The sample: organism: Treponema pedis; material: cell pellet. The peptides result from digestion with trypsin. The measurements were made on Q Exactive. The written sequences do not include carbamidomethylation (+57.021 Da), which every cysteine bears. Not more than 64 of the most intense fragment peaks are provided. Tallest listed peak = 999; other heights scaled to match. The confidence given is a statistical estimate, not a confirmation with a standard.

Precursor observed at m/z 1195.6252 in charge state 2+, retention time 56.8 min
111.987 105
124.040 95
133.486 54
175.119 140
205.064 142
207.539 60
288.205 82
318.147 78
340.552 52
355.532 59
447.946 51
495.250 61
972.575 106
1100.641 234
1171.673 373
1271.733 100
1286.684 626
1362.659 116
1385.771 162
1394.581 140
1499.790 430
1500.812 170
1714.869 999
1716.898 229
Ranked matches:
1. GM[+15.9949]LTGTVSQNVDAQATATLQVLR: 90%
Calculated monoisotopic mass: 2389.2271 Da; Precursor mass error: +3.6 ppm; Intensity explained: 51%; Backbone bonds with an ion: 10 of 22; Protein: Galactose/glucose-binding lipoprotein (mglB, S5ZXP6); Position in protein: 229-251; Order taken from the database: G1-M2, T4-Q9, A15-V21
Fragment matches: 175.119 -> y1, 288.205 -> y2, 972.575 -> y9, 1100.641 -> y10, 1171.673 -> y11, 1286.684 -> y12, 1385.771 -> y13, 1499.790 -> y14, 205.064 -> b2, 318.147 -> b3